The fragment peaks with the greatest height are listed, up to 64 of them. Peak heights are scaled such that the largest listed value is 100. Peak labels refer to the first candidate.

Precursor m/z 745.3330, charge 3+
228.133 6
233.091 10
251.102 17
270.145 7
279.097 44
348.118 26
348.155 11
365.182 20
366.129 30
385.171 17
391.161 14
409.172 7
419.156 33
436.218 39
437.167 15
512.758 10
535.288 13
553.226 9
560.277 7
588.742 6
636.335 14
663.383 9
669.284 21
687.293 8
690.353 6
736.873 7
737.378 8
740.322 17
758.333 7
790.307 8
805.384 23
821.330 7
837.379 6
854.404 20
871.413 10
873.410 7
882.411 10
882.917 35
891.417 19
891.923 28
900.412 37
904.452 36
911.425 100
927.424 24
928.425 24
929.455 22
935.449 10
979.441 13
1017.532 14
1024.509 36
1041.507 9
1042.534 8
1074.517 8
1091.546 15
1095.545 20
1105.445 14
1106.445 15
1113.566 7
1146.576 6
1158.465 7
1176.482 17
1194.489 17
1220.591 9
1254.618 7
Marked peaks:
m/z 251.102: a2
m/z 270.145: internal PAT
m/z 279.097: b2
m/z 348.118: b3-H2O
m/z 366.129: b3
m/z 385.171: internal PATD
m/z 409.172: a4
m/z 419.156: b4-H2O
m/z 437.167: b4
m/z 821.330: b8
m/z 929.455: y19-H3PO4++
m/z 1105.445: b12-H2O
m/z 1106.445: b12-H2O iso1
m/z 1176.482: b13-H2O
m/z 1194.489: b13
Suggested sequence: YDSAPATDGSGTALGWT[Phospho]VAWK, probability 50%

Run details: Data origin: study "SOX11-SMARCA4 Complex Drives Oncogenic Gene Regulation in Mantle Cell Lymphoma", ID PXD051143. The biological source of the sample is Homo sapiens. Sample conditions: strain: JVM2; material: nuclear protein extract; genotype: BioID2 only (control); treatment: doxycycline 0.1 ug/mL and biotin 50 uM; time: 24 h; extract: streptavidin pull-down of biotinylated proteins. Digestion was done with trypsin. Fragmentation: HCD; instrument: Orbitrap Fusion Lumos.